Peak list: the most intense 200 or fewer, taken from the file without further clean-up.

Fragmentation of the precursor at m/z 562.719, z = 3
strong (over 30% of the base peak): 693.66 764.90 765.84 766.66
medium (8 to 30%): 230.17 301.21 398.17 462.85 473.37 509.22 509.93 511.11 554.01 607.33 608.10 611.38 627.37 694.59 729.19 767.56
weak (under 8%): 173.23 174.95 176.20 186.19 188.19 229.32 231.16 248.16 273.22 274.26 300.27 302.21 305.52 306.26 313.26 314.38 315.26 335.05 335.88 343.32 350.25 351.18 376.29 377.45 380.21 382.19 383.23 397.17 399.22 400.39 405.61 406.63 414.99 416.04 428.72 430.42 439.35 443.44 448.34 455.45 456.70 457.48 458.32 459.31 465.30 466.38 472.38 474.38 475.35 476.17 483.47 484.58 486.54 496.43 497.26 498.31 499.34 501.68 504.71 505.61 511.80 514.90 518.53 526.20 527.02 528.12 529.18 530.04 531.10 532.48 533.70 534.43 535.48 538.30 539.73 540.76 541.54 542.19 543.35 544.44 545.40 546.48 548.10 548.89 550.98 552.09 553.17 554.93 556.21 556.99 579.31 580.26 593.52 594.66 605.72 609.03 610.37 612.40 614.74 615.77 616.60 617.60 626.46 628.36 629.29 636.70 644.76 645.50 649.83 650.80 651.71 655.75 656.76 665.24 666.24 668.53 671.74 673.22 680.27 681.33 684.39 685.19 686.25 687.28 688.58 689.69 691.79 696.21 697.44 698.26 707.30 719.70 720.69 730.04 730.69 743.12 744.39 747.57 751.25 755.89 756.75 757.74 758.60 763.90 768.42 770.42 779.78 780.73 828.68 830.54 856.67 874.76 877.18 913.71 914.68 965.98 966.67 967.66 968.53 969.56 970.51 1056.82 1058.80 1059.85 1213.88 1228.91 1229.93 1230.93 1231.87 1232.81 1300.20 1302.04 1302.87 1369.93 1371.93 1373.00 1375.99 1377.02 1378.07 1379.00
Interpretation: [TMT6plex]-APTK[TMT6plex]K[TMT6plex]PK[TMT6plex] (98%)
Calculated mass: 1685.1375 Da
Explained intensity: 20%
Bond coverage: 4 of 6
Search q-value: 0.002
Species: Homo sapiens
Assigned peaks: a1 273.22 | b1 301.21 | y1 376.29 | y1 13C 377.45 | b2 398.17 | b2 13C 399.22 | y6 3+ 462.85 | y2 473.37 | y2 13C 474.38 | b5 2+ 607.33 | y6 2+ 693.66

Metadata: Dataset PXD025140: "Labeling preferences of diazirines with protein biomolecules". The material is from Homo sapiens. Conditions of this sample: strain: SK-N-SH; material: cells; extract: streptavidin enrichment of probe-labelled proteins, tryptic peptides; fraction: fraction 4. Protein cleavage by trypsin. Fragmentation by CID; spectra measured on Orbitrap Fusion. Fragments were measured at unit resolution, so match them within 0.5 m/z.